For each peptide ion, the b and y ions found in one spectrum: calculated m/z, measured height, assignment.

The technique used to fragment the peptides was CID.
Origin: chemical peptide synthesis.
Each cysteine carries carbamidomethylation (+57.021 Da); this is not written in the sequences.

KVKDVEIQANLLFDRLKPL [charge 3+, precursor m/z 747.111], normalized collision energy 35
peak 1006.581 100 (y17++) / peak 942.533 22 (y16++) / peak 1056.115 11 (y18++) / peak 885.499 9 (b15++) / peak 888.530 7 (y7+) / peak 229.155 6 (y2+) /
peak 1001.614 6 (y8+) / peak 619.859 4 (b11++) / peak 812.488 3 (b7+) / peak 835.485 3 (y14++) / peak 313.721 2 (y5++) / peak 471.293 2 (b4+) /
peak 563.317 2 (b10++) / peak 626.435 2 (y5+) / peak 699.404 2 (b6+) / peak 770.964 2 (y13++) / peak 807.448 2 (b14++) / peak 940.546 2 (b8+) /
peak 1011.583 2 (b9+) / peak 356.266 1 (b3+) / peak 570.361 1 (b5+) / peak 676.401 1 (b12++) / peak 714.422 1 (y12++)

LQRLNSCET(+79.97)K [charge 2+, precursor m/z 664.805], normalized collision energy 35
peak 625.378 100 (b5+) / peak 1001.483 100 (b8+) / peak 617.200 51 (y4+) / peak 712.410 33 (b6+) / peak 511.335 32 (b4+) / peak 872.441 24 (b7+) /
peak 398.251 23 (b3+) / peak 704.232 18 (y5+) / peak 818.275 17 (y6+) / peak 931.359 17 (y7+) / peak 591.752 16 (b9++) / peak 544.234 14 (y8++) /
peak 501.245 11 (b8++) / peak 328.127 10 (y2+) / peak 356.709 7 (b6++) / peak 242.150 4 (b2+) / peak 466.183 4 (y7++) / peak 1182.497 3 (b9+) /
peak 313.193 2 (b5++) / peak 352.620 2 (y5++) / peak 457.169 2 (y3+)

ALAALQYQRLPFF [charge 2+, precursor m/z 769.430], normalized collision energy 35
peak 1128.652 100 (b10+) / peak 410.207 42 (y3+) / peak 686.890 39 (b12++) / peak 1015.568 17 (b9+) / peak 679.393 13 (y5+) / peak 523.292 11 (y4+) /
peak 970.515 11 (y7+) / peak 859.467 10 (b8+) / peak 613.356 7 (b11++) / peak 731.409 7 (b7+) / peak 564.830 6 (b10++) / peak 1098.573 6 (y8+) /
peak 440.287 5 (b5+) / peak 733.911 5 (y12++) / peak 807.451 5 (y6+) / peak 313.155 4 (y2+) / peak 508.288 4 (b9++) / peak 677.369 4 (y11++) /
peak 568.345 3 (b6+) / peak 641.851 3 (y10++) / peak 606.332 2 (y9++) / peak 1211.657 2 (y9+)

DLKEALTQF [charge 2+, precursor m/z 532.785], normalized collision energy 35
peak 670.377 100 (b6+) / peak 395.193 80 (y3+) / peak 899.483 52 (b8+) / peak 771.425 32 (b7+) / peak 450.245 27 (b8++) / peak 557.293 27 (b5+) /
peak 508.277 25 (y4+) / peak 836.451 24 (y7+) / peak 708.356 18 (y6+) / peak 294.145 17 (y2+) / peak 166.086 14 (y1+) / peak 229.118 10 (b2+) /
peak 357.213 8 (b3+) / peak 386.216 8 (b7++) / peak 486.256 5 (b4+) / peak 579.314 3 (y5+) / peak 418.729 2 (y7++)

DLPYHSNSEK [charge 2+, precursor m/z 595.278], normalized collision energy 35
peak 481.222 100 (y8++) / peak 537.764 28 (y9++) / peak 961.437 14 (y8+) / peak 701.321 9 (y6+) / peak 564.262 7 (y5+) / peak 864.385 4 (y7+) /
peak 351.164 2 (y6++) / peak 626.293 2 (b5+) / peak 1043.443 2 (b9+) / peak 229.118 1 (b2+) / peak 432.696 1 (y7++) / peak 477.230 1 (y4+)

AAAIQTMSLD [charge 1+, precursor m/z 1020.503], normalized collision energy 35
peak 887.466 100 (b9+) / peak 687.349 37 (b7+) / peak 774.381 36 (b8+) / peak 694.308 20 (y6+) / peak 556.309 11 (b6+) / peak 807.392 8 (y7+) /
peak 566.249 7 (y5+) / peak 455.261 6 (b5+) / peak 878.429 3 (y8+) / peak 327.203 2 (b4+)

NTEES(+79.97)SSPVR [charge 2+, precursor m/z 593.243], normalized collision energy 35
peak 545.304 100 (y5+) / peak 536.221 38 (y9++) / peak 712.303 14 (y6+) / peak 970.388 14 (y8+) / peak 474.183 13 (b4+) / peak 216.098 12 (b2+) /
peak 371.240 11 (y3+) / peak 841.345 10 (y7+) / peak 458.272 8 (y4+) / peak 485.698 4 (y8++) / peak 175.119 3 (y1+) / peak 345.140 3 (b3+) /
peak 815.245 2 (b7+) / peak 1011.367 2 (b9+) / peak 912.298 1 (b8+)

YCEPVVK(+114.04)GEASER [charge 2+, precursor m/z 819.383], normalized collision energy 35
peak 1185.622 100 (y10+) / peak 648.295 84 (y6+) / peak 890.433 56 (y7+) / peak 649.265 48 (b5+) / peak 990.471 45 (b7+) / peak 593.315 39 (y10++) /
peak 989.501 32 (y8+) / peak 748.333 25 (b6+) / peak 453.144 23 (b3+) / peak 1314.665 22 (y11+) / peak 462.231 14 (y4+) / peak 324.101 12 (b2+) /
peak 657.836 11 (y11++) / peak 391.194 8 (y3+) / peak 737.851 8 (y12++) / peak 1176.535 8 (b9+) / peak 591.273 6 (y5+) / peak 495.254 5 (y8++) /
peak 1088.569 5 (y9+) / peak 1247.573 5 (b10+) / peak 1463.647 4 (b12+) / peak 304.162 2 (y2+) / peak 544.788 2 (y9++) / peak 1047.493 2 (b8+) /
peak 1334.604 2 (b11+) / peak 445.720 1 (y7++) / peak 550.197 1 (b4+)

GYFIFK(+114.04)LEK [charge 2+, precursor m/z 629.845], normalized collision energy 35
peak 778.446 100 (y5+) / peak 519.803 64 (y7++) / peak 368.160 52 (b3+) / peak 891.530 48 (y6+) / peak 1112.578 31 (b8+) / peak 601.334 27 (y8++) /
peak 1038.598 21 (y7+) / peak 389.239 20 (y3+) / peak 870.451 20 (b6+) / peak 481.245 19 (b4+) / peak 983.535 15 (b7+) / peak 221.092 7 (b2+) /
peak 276.155 7 (y2+) / peak 435.729 6 (b6++) / peak 389.727 4 (y5++) / peak 556.792 4 (b8++) / peak 446.269 3 (y6++) / peak 492.271 2 (b7++)

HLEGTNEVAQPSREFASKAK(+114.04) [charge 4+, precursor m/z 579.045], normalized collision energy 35
peak 717.378 100 (y12++) / peak 617.831 91 (y10++) / peak 618.357 89 (y5+) / peak 781.348 47 (b7+) / peak 476.230 43 (b9++) / peak 681.860 36 (y11++) /
peak 440.712 33 (b8++) / peak 391.177 30 (b7++) / peak 766.913 19 (y13++) / peak 880.416 17 (b8+) / peak 478.588 16 (y12+++) / peak 540.259 15 (b10++) /
peak 774.874 13 (b14++) / peak 412.223 12 (y10+++) / peak 511.611 12 (y13+++) / peak 547.320 12 (y4+) / peak 652.305 7 (b6+) / peak 538.262 5 (b5+) /
peak 565.941 5 (b15+++) / peak 883.926 5 (b16++) / peak 454.909 4 (y11+++) / peak 516.918 4 (b14+++) / peak 554.625 4 (y14+++) / peak 688.343 4 (y18+++) /
peak 831.434 4 (y14++) / peak 589.620 3 (b16+++) / peak 848.408 3 (b15++) / peak 951.453 3 (b9+) / peak 251.150 2 (b2+) / peak 261.156 2 (y1+) /
peak 383.216 2 (y6++) / peak 460.288 2 (y3+) / peak 473.904 2 (b13+++) / peak 592.639 2 (y15+++) / peak 632.302 2 (b12++) / peak 710.352 2 (b13++) /
peak 927.442 2 (b17++) / peak 1079.512 2 (b10+) / peak 298.828 1 (y7+++) / peak 309.682 1 (y5++) / peak 380.193 1 (b3+) / peak 437.214 1 (b4+) /
peak 525.788 1 (y8++) / peak 765.425 1 (y6+)

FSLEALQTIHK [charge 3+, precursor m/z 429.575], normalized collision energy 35
peak 526.809 100 (y9++) / peak 570.806 63 (b10++) / peak 235.108 11 (b2+) / peak 470.267 11 (y8++) / peak 405.745 6 (y7++) / peak 498.303 6 (y4+) /
peak 626.362 4 (y5+) / peak 313.685 2 (y5++) / peak 548.271 2 (b5+) / peak 810.483 2 (y7+) / peak 284.172 1 (y2+) / peak 397.256 1 (y3+) /
peak 739.446 1 (y6+)

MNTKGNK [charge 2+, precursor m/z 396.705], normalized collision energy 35
peak 547.320 100 (y5+) / peak 661.363 74 (y6+) / peak 246.091 42 (b2+) / peak 318.177 42 (y3+) / peak 331.185 37 (y6++) / peak 261.156 32 (y2+) /
peak 646.298 32 (b6+) / peak 147.113 21 (y1+) / peak 323.652 16 (b6++) / peak 347.138 16 (b3+) / peak 446.272 16 (y4+) / peak 532.255 16 (b5+)

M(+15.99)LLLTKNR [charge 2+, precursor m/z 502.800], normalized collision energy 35
peak 631.389 100 (y5+) / peak 744.473 71 (y6+) / peak 374.211 62 (b3+) / peak 518.305 62 (y4+) / peak 261.127 42 (b2+) / peak 372.740 25 (y6++) /
peak 417.257 17 (y3+) / peak 289.162 12 (y2+) / peak 487.295 8 (b4+)

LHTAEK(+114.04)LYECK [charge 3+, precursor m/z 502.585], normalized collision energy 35
peak 599.249 100 (y4+) / peak 454.253 61 (b7++) / peak 477.739 45 (y6++) / peak 628.303 40 (y9++) / peak 600.306 39 (b9++) / peak 712.333 37 (y5+) /
peak 397.711 30 (b6++) / peak 251.150 26 (b2+) / peak 436.186 26 (y3+) / peak 552.278 26 (b5+) / peak 356.670 22 (y5++) / peak 535.785 21 (b8++) /
peak 307.143 18 (y2+) / peak 696.832 17 (y10++) / peak 680.322 10 (b10++) / peak 423.235 6 (b4+) / peak 794.416 6 (b6+) / peak 352.198 5 (b3+) /
peak 577.779 5 (y8++) / peak 300.128 4 (y4++) / peak 542.261 4 (y7++) / peak 276.642 2 (b5++) / peak 907.500 1 (b7+)